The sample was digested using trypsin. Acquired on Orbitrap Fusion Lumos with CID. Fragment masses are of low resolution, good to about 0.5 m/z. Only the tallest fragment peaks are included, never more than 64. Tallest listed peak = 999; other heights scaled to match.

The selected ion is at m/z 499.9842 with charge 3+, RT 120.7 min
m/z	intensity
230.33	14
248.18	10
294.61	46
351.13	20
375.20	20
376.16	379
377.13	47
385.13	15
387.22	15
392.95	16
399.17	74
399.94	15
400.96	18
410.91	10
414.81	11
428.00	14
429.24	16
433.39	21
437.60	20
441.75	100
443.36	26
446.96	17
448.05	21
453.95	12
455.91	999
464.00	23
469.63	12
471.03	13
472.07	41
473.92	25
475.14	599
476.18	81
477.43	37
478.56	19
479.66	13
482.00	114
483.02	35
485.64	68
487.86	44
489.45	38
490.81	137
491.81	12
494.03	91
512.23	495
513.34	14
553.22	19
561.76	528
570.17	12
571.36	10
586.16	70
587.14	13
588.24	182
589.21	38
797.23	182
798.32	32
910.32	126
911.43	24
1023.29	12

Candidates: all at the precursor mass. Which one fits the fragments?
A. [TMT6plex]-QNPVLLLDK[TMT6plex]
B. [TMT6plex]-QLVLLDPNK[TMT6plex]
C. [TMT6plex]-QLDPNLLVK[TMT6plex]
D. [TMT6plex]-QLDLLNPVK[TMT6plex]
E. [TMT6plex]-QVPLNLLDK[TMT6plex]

Select C ([TMT6plex]-QLDPNLLVK[TMT6plex]). The b and y ion matches total 3 for A, 7 for B, 10 for C, 6 for D and 2 for E.

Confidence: confident, 99%
Fragment assignments:
y3++	294.61
y4++	351.13
y1+	376.16
y1+ M+1	377.13
b6++	455.91
y2+	475.14
y2+ M+1	476.18
prec-H2O+++	494.03
b7++	512.23
b8++	561.76
b3+	586.16
b3+ M+1	587.14
y3+	588.24
y3+ M+1	589.21
b5+	797.23
b6+	910.32
b6+ M+1	911.43